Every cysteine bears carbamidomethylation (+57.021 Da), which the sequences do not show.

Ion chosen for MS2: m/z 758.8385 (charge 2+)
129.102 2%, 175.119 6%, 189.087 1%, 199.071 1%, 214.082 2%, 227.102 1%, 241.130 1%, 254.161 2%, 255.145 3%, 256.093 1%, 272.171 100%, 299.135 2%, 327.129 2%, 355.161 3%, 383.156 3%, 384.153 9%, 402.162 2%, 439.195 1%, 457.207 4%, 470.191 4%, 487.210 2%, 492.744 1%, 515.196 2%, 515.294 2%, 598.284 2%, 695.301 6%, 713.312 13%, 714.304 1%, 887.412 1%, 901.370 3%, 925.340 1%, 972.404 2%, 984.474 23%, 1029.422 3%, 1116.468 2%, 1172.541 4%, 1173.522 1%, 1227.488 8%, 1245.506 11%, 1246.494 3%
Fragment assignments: 175.119: y1 +R, 272.171: y2 +P, 515.294: y4 +KD, 984.474: y8, 492.744: y8^2, 1172.541: y10 +GM, 402.162: b5, 1245.506: b12, 254.161: y2-18, 255.145: y2-17, 199.071: b2-18, 256.093: b3-18, 327.129: b4-18, 384.153: b5-18, 515.196: b6-18, 1227.488: b12-18, 189.087: a2, 227.102: int(PE), 355.161: int(PEQ), 470.191: int(PEQD), 598.284: int(PEQDK), 713.312: int(PEQDKD)
Candidate peptides:
* ESGAGMPEQDKDPR | near certain
Mods: none; Formula: C60H97N19O25S; Calculated mass: 1515.6624 Da; Mass error: +0.1 ppm

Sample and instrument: Experimental condition: run type: standard. Fragmentation used: HCD. No biological sample was used; the peptides were synthesised.